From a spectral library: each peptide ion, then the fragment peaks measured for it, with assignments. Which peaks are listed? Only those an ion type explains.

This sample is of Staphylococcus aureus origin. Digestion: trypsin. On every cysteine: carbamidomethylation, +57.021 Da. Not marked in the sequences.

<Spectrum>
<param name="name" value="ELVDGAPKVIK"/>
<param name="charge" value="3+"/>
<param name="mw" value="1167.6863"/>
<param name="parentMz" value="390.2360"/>
<mzs>84.04 84.08 86.10 88.04 101.07 102.06 129.07 129.10 130.09 147.11 169.10 173.06 187.11 215.10 215.14 225.12 226.16 244.09 260.20 272.12 292.71 325.22 328.23 356.74 359.27 405.74 414.25 438.31 463.79 584.41 712.47 827.50</mzs>
<intensities>200 354 1000 58 95 80 98 466 218 316 63 255 121 150 224 114 126 87 78 103 208 78 50 259 66 53 578 119 120 469 191 197</intensities>
<assignment>"immonium E-H2O" "immonium K-NH3" "immonium L/I" "immonium D" "internal GA-CO" "a1+" "internal GA" "y1-H2O+" "y1-NH3+" "y1+" "internal AP" "internal DG" "internal VD-CO" "internal VD" "a2+" "b2-H2O+" "internal PK" "internal DGA" "y2+" "internal VDG" "y5++" "internal PKV" "y6++" "y7++" "y3+" "y8-NH3++" "y8++" "internal PKVI" "y9++" "y5+" "y7+" "y8+"</assignment>
</Spectrum>
Chance of being right: 99%

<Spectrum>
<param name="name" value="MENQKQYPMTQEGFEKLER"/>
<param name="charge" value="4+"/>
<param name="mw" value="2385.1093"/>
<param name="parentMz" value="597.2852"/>
<mzs>175.12 201.11 229.10 230.11 233.10 243.11 261.09 330.15 417.25 439.74 488.91 503.19 545.34 559.78 568.29 610.30 618.82 631.29 674.38 675.33 684.33 723.85 724.36 732.86 741.34 759.35 814.40 821.45 878.47 905.38 922.41 1007.52 1135.58 1236.63 1367.65 1464.71</mzs>
<intensities>223 276 231 120 477 128 261 155 157 146 332 150 251 166 110 110 465 139 144 124 356 201 245 1000 135 516 218 108 672 94 137 471 158 331 93 91</intensities>
<assignment>"y1+" "internal PM-CO" "internal PM" "internal TQ" "a2+" "internal NQ" "b2+" "internal PMT" "y3+" "y7++" "y12+++" "b4+" "y4+" "y9-NH3++" "y9++" "y10-NH3++" "y10++" "b5+" "y5+" "y11-H2O++" "y11++" "y12-H2O++" "y12-NH3++" "y12++" "b6-H2O+" "b6+" "y13++" "y6+" "y7+" "b7-NH3+" "b7+" "y8+" "y9+" "y10+" "y11+" "y12+"</assignment>
</Spectrum>
Chance of being right: 99%